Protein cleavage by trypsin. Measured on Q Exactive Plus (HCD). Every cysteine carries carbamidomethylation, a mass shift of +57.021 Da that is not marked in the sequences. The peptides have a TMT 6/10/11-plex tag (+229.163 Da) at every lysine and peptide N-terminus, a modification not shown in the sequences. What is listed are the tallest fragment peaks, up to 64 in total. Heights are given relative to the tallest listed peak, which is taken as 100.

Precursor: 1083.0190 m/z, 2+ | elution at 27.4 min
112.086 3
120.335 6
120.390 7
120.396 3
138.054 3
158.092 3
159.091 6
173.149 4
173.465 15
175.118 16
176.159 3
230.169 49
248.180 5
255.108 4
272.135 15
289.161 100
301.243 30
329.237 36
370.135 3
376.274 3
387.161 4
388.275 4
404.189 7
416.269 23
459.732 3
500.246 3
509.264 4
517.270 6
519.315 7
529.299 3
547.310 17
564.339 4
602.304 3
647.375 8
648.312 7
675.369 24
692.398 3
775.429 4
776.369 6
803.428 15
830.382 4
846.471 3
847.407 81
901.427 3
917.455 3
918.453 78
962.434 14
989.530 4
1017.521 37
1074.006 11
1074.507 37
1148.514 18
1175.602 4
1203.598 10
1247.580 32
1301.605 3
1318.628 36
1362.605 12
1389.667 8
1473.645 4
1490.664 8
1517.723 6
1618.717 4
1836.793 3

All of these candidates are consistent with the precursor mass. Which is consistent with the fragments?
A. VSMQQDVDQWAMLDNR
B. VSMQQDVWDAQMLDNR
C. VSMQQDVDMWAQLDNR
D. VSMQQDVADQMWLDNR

B fits best.

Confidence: firm, 99%
Assigned peaks:
- 289.161: y2
- 847.407: y7
- 918.453: b6
- 230.169: cleaved tag
- 1017.521: b7
- 1074.507: precursor-NH3(2+)
- 329.237: b1
- 1318.628: b9
- 1247.580: y10
- 301.243: a1
- 675.369: b4
- 416.269: b2
- 1148.514: y9
- 547.310: b3
- 175.118: y1
- 272.135: y2-NH3
- 803.428: b5
- 962.434: y8
- 1362.605: y11
- 1074.006: precursor-H2O(2+)
- 1203.598: b8
- 1490.664: y12
- 647.375: a4
- 1389.667: b10
- 648.312: y5
- 404.189: y3
- 519.315: a3
- 776.369: y6
- 1517.723: b11
- 159.091: immonium W
- 517.270: y4
- 387.161: y3-NH3
- 989.530: a7
- 1618.717: y13
- 775.429: a5
- 1473.645: y12-NH3
- 830.382: y7-NH3
- 388.275: a2
- 1175.602: a8
- 500.246: y4-NH3
- 1301.605: b9-NH3
- 1836.793: y15
- 158.092: y1-NH3
- 529.299: b3-H2O
- 901.427: b6-NH3
- 112.086: immonium R-NH3